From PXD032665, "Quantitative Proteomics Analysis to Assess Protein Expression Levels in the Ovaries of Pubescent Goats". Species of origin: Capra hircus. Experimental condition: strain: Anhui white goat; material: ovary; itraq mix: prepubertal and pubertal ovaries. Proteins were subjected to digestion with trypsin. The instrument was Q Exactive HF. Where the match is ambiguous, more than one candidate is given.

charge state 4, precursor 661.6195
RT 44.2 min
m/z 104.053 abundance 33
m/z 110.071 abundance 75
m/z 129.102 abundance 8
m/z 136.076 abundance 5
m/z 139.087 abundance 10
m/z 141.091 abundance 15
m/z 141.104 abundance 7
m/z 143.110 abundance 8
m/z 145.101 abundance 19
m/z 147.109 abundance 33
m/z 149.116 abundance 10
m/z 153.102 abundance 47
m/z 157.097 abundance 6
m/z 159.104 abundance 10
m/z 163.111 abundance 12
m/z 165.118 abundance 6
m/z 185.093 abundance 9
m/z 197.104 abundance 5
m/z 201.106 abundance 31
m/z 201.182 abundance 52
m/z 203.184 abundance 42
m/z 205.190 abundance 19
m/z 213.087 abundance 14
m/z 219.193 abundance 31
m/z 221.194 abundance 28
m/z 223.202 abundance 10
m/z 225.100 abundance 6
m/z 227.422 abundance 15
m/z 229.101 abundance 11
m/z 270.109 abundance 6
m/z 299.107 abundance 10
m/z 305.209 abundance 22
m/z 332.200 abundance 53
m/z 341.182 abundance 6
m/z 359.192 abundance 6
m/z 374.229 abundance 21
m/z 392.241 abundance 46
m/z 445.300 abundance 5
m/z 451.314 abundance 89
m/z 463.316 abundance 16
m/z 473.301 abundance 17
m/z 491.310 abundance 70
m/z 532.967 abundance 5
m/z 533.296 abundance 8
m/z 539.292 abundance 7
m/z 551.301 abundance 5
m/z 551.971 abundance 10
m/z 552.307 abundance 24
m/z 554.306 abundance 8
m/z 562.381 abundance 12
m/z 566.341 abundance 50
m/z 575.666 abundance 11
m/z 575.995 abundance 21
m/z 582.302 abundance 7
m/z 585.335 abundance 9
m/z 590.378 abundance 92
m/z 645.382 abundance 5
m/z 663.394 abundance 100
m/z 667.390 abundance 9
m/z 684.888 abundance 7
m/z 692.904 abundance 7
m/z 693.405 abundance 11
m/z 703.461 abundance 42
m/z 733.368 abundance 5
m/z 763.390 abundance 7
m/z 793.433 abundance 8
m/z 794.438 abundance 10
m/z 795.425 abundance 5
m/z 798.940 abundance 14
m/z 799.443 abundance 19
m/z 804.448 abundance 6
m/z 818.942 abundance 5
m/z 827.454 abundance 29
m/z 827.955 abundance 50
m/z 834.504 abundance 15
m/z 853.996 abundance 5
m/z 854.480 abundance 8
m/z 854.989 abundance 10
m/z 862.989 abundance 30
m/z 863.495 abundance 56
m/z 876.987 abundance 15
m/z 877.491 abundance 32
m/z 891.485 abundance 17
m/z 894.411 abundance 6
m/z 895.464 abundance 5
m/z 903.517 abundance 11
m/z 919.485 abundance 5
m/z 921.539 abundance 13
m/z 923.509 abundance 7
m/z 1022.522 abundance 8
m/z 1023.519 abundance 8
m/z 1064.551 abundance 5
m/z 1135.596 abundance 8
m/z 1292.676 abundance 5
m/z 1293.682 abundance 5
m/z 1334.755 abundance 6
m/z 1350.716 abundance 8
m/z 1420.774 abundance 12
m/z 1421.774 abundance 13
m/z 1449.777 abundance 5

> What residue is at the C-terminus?
Lysine [K].

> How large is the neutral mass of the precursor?
By the relation M = (m/z − 1.00728) × 4, M is 2642.449 Da.

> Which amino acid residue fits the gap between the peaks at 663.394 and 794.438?
The distance between the peaks is 131.044, which fits the residue mass of methionine (M), 131.040.

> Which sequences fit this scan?
1. [iTRAQ8plex]-SVVLMSHLGRPDGVPMPDK[iTRAQ8plex] - 99%

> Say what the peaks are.
104.053 imm. M, 110.071 imm. H, 129.102 internal GV-CO, 157.097 internal GV, 185.093 internal PD-CO, 201.106 internal PM-CO, 213.087 internal PD, 229.101 internal PM, 270.109 internal PDG, 305.209 intact tag, 332.200 y3^2+, 392.241 b1, 451.314 y1, 463.316 a2, 473.301 b2-H2O, 491.310 b2, 532.967 b12^3+, 551.971 b13^3+, 562.381 a3, 566.341 y2, 590.378 b3, 645.382 y3-H2O, 663.394 y3, 692.904 b10^2+, 693.405 b10^2+ isotope, 703.461 b4, 793.433 y12^2+, 794.438 y4, 798.940 b12^2+, 799.443 b12^2+ isotope, 818.942 b13-NH3^2+, 827.454 b13^2+, 827.955 b13^2+ isotope, 834.504 b5, 876.987 b14^2+, 877.491 b14^2+ isotope, 891.485 y5, 903.517 b6-H2O, 921.539 b6

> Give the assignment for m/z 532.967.
The identity of the m/z 532.967 peak is b12^3+: the first 12 residues (SVVLMSHLGRPD), charge 3+.